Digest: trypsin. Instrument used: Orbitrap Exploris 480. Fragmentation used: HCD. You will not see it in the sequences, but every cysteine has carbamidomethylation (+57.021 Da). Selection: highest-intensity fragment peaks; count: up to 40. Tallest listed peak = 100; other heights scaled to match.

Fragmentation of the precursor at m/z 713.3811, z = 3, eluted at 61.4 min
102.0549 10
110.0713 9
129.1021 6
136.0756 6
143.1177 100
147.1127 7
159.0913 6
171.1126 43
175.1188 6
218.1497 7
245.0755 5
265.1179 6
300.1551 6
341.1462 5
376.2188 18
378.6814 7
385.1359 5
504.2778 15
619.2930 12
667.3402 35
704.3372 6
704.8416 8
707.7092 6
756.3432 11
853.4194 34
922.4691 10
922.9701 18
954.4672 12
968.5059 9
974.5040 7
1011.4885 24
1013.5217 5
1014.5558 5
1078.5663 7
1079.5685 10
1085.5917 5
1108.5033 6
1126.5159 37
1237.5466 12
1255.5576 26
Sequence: EYALLNRNPVIVHANCVR 90%
Modified residues: only the fixed ones
Chemical formula: C93H152N30O26S
Monoisotopic mass: 2137.1215 Da
Precursor error: -0.0 ppm
Share of listed intensity explained: 13%
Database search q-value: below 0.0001
Measured neutral mass: 2137.121 Da
Order not fixed by the main ion series: E1-N8, P9-V10, I11-V12, A14-V17
Explained peaks: 619.2930 [y5] | 102.0549 [a1] | 110.0713 [imm H] | 968.5059 [y8] | 378.6814 [y6++] | 974.5040 [b8] | 175.1188 [y1] | 265.1179 [a2] | 136.0756 [imm Y] | 707.7092 [parent-NH3+++]
Likely co-fragmented peptide: GIEDGTWYQGTAK [z=2] - 147.1127 [y1] | 171.1126 [b2] | 218.1497 [y2] | 300.1551 [b3] | 376.2188 [y4] | 504.2778 [y5] | 667.3402 [y6] | 853.4194 [y7] | 954.4672 [y8] | 1011.4885 [y9] | 1126.5159 [y10] | 1255.5576 [y11]